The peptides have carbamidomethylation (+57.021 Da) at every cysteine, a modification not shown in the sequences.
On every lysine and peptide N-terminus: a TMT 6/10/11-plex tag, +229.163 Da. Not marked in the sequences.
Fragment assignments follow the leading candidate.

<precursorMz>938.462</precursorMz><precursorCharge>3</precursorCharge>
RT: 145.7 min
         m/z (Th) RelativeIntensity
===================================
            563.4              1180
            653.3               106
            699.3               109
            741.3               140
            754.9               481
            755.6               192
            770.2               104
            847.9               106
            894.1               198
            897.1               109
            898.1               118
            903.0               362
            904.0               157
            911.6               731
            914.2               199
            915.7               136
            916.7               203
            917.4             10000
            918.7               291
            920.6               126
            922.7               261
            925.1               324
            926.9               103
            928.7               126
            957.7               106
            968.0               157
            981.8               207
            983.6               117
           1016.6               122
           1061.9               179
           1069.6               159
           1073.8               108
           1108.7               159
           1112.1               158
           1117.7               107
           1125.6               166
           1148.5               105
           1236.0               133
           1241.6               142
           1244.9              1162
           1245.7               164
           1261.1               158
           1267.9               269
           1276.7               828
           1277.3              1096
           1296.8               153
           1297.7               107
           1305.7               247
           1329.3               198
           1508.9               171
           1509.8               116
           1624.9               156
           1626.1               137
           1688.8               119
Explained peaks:
563.4 b7^2+
754.9 b11^2+
925.1 b15^2+
981.8 b16^2+
1276.7 b22^2+
1267.9 b22-18^2+
Leading candidate: SFYLNRDPTGQPGGELM[Oxidation]LGGTDSR
Reliability: 65%
Lower-ranked matches: other, probability 35%
Observed mass: 2812.364 Da

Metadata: Material from Rattus norvegicus was analysed. Conditions of this sample: strain: Han Wistar (RjHan:WI); time: 12 weeks on diet; diet: CDAA and CSAA animals mixed in one TMT plex. Protease for the digest: trypsin. Instrument: Orbitrap Fusion Lumos (fragmentation by CID). Fragment tolerance: 0.5 m/z.